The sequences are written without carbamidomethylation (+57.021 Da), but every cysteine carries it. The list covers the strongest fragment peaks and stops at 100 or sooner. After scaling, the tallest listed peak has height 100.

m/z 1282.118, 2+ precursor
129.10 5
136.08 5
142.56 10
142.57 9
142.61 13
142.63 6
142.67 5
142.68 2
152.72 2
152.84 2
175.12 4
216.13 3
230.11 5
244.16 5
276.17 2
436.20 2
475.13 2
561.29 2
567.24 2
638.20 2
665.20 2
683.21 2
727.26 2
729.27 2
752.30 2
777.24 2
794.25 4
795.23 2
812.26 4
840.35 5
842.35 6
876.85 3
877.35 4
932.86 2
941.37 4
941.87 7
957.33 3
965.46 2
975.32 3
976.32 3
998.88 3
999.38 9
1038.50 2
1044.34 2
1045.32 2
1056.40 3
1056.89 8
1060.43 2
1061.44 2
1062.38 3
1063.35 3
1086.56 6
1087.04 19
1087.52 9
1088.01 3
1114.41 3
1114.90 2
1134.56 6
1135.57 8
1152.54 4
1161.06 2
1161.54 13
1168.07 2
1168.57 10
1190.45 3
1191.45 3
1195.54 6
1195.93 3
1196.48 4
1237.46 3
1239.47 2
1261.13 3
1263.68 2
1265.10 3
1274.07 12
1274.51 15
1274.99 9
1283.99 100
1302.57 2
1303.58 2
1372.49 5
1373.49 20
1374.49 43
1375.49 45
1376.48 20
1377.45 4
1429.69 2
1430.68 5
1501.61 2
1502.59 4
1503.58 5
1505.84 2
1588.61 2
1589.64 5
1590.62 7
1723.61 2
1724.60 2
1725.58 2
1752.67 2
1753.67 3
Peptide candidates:
- TQYPSSGSHDQLKPELSFSTEPK (confidence 60%)
- something else (confidence 40%)
Interpreted peaks: [(244.16, "y2"), (561.29, "y5"), (1134.56, "y10"), (230.11, "b2"), (1060.43, "b10"), (129.10, "y1-H2O"), (136.08, "imm(Y)"), (1061.44, "b10 M+1")]

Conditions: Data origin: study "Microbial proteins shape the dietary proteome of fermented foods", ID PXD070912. Sample details: material: tempeh; extract: SDS lysate, S-Trap tryptic peptides. Digested with trypsin. Acquisition details: instrument Orbitrap Exploris 480, fragmentation HCD.